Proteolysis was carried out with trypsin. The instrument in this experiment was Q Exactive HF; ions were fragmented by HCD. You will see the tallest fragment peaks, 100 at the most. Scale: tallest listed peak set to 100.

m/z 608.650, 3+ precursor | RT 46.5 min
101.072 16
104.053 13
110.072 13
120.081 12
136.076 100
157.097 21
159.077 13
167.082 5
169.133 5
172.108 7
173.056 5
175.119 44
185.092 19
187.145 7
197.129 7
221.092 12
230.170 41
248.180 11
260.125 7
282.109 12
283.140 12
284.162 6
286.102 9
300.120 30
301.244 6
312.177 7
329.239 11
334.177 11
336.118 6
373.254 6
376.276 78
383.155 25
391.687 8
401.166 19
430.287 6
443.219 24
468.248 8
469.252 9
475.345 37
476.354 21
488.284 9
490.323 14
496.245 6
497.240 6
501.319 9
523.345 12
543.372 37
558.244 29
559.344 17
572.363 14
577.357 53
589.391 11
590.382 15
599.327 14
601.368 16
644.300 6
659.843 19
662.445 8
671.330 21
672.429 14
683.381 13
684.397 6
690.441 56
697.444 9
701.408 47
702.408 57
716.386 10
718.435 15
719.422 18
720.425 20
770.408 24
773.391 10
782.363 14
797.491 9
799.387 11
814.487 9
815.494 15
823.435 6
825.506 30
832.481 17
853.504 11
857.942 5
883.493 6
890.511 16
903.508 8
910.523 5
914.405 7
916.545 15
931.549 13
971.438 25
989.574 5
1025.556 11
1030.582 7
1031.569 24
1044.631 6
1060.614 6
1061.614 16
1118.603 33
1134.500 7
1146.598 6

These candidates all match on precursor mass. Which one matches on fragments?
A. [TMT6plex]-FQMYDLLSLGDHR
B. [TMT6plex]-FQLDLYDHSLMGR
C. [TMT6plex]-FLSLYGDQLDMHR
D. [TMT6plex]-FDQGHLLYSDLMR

Best fit: C
b and y ions matched: 5 for A, 1 for B, 14 for C and 1 for D.

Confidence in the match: 99%
Marked peaks: immonium Q 101.07 | immonium M 104.05 | immonium H 110.07 | immonium F 120.08 | immonium Y 136.08 | y1 175.12 | tag ion 230.17 | y2 312.18 | int(LYG) 334.18 | int(YGD) 336.12 | y6-NH3++ 391.69 | y3 443.22 | b2 490.32 | y4 558.24 | b3-H2O 559.34 | b3 577.36 | a4 662.45 | y5 671.33 | b4-H2O 672.43 | b4 690.44 | y6-NH3 782.36 | y6 799.39 | a5 825.51 | b5 853.50 | b6 910.52 | y8 971.44 | b7 1025.56 | y9 1134.50